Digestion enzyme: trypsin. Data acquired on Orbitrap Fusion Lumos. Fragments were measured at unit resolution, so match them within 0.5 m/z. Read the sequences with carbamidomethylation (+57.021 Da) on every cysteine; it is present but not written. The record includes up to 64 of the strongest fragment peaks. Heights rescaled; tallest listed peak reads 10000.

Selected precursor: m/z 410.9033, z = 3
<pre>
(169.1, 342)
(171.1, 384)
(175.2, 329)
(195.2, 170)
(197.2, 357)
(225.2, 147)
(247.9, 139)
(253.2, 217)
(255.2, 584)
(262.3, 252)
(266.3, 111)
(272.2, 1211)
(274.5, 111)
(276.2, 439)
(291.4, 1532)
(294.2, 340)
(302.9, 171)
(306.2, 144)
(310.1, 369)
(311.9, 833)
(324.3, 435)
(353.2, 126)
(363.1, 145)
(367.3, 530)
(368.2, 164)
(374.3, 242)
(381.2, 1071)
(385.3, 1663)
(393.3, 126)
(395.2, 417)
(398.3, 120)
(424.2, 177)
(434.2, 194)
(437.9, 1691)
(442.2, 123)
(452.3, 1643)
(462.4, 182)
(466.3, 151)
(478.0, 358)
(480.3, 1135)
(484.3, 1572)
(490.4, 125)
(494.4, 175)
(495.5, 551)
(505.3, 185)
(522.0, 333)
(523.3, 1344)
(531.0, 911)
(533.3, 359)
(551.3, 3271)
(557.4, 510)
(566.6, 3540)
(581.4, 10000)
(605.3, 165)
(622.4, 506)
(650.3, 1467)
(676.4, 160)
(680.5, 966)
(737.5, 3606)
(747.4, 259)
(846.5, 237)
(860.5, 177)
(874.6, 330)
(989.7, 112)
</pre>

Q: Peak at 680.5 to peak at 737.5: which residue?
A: The interval measures 57.0 and matches glycine (G), residue mass 57.0.

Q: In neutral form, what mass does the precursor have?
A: Mass (neutral) 1229.688 Da, computed as (m/z − 1.00728) × 3.

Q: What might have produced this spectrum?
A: VAADHGVPVIPR, 99%

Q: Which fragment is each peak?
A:
m/z 581.4: y(5)
m/z 737.5: y(7)
m/z 566.6: y(11)++
m/z 551.3: b(6)
m/z 437.9: y(8)++
m/z 385.3: y(3)
m/z 484.3: y(4)
m/z 291.4: y(5)++
m/z 650.3: b(7)
m/z 523.3: a(6)
m/z 272.2: y(2)
m/z 480.3: b(10)++
m/z 680.5: y(6)
m/z 531.0: y(10)++
m/z 255.2: y(2)-NH3
m/z 495.5: y(9)++
m/z 367.3: y(3)-H2O
m/z 557.4: y(11)-H2O++
m/z 276.2: b(6)++
m/z 171.1: b(2)
m/z 533.3: b(6)-H2O
m/z 522.0: y(10)-H2O++
m/z 874.6: y(8)
m/z 175.2: y(1)
m/z 747.4: b(8)
m/z 374.3: b(8)++
m/z 846.5: b(9)
m/z 368.2: y(3)-H2O iso1

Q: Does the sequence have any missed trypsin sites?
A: None present.

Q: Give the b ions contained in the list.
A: b2, b6, b7, b8, b9 and b10.